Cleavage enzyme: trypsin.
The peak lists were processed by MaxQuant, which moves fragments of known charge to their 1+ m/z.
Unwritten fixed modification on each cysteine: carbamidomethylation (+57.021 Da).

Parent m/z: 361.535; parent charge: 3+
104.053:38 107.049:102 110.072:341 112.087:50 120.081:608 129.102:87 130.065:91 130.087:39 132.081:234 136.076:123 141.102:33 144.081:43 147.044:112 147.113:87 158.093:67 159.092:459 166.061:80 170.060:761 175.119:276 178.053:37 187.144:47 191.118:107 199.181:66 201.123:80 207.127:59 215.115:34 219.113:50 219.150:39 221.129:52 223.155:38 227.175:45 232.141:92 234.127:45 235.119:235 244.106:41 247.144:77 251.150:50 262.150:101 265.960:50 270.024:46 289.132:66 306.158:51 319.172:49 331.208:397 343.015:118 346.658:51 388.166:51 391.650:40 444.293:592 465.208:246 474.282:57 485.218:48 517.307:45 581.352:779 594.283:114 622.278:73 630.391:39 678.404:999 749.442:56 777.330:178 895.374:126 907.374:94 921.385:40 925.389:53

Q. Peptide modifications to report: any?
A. No, nothing to report.

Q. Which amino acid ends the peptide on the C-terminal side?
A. R, that is, arginine.

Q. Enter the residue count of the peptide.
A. Residues: 9.

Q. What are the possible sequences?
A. WFAPHIVGR - near certain, 99%

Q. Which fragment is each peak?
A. 175.119 -> y1, 232.141 -> y2, 331.208 -> y3, 444.293 -> y4, 581.352 -> y5, 678.404 -> y6, 749.442 -> y7, 158.093 -> y1-17, 215.115 -> y2-17, 306.158 -> a2, 191.118 -> internal FA-28, 219.113 -> internal FA, 223.155 -> internal HI-28, 235.119 -> internal PH, 251.150 -> internal HI, 110.072 -> imm H, 112.087 -> imm R-17, 120.081 -> imm F, 159.092 -> imm W

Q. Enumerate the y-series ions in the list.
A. y1, y2, y3, y4, y5, y6 and y7.